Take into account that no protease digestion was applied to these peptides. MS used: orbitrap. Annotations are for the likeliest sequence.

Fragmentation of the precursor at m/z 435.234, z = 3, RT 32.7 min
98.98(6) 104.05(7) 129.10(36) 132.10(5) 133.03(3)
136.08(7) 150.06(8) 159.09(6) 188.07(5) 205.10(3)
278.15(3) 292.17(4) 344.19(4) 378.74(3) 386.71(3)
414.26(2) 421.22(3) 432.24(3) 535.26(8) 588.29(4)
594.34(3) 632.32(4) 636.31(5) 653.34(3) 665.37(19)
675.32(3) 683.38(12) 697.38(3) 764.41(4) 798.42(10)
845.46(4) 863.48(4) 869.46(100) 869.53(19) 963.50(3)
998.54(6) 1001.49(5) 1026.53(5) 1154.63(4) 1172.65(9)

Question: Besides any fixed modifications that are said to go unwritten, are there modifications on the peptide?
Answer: Negative.

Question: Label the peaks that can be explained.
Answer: 150.06 y1 +M | 278.15 y2 +K | 421.22 b3 +RTY | 535.26 b4 +N | 636.31 b5 +T | 764.41 b6 +K | 863.48 b7 +V | 432.24 b7^2+ | 1026.53 b8 +Y | 1154.63 b9 +K | 845.46 b7-H2O | 998.54 a8 | 104.05 imm M | 136.08 imm Y

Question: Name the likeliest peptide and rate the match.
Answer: {"RTYNTKVYKM": 0.99}

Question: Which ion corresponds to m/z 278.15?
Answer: The peak at m/z 278.15 is the ion y2, which here means the last 2 residues (KM), charge 1+.

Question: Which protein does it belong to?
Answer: Lysyl oxidase homolog 2 (LOXL2, Q9Y4K0), residues 240 to 249.